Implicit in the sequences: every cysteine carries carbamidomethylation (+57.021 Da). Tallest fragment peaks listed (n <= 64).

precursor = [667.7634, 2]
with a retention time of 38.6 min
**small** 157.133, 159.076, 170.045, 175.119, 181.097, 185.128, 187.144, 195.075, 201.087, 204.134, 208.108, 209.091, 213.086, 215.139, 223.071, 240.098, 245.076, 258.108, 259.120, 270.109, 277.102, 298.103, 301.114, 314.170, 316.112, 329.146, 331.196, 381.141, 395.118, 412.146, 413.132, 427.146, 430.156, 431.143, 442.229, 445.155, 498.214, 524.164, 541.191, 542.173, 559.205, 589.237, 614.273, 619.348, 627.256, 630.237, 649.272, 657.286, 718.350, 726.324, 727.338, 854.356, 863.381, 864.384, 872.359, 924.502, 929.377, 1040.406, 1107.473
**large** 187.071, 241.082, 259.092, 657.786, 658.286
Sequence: IAEQGDEEGEEE
How sure: very strong
Close rivals: none
Mods: none | Chemical formula: C52H79N13O28 | Mass error: -2.6 ppm | Matched intensity: 33% | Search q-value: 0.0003 | Species: Ruegeria pomeroyi | Measured neutral mass: 1333.512 Da
Assigned peaks:
277.102 → y2
185.128 → b2
314.170 → b3
442.229 → b4
614.273 → b6
872.359 → b8
929.377 → b9
259.092 → y2-H2O
445.155 → y4-H2O
854.356 → b8-H2O
1040.406 → b10-H2O
157.133 → a2
298.103 → int. EEG-H2O
301.114 → int. QGD
316.112 → int. EEG
329.146 → int. AEQ
430.156 → int. EQGD
Likely co-fragmented peptide: QPDGAHVEYCR (2+, m/z 666.29): y1 175.119, y3 498.214, y4 627.256, y5 726.324, y6 863.381

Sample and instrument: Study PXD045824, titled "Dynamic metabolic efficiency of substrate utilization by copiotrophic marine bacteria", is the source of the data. The study covers Alteromonas macleodii and Ruegeria pomeroyi DSS-3. Conditions of this sample: strain: DSS-3; material: cells; medium: acetate. The protease used was trypsin. Instrument = Orbitrap Fusion.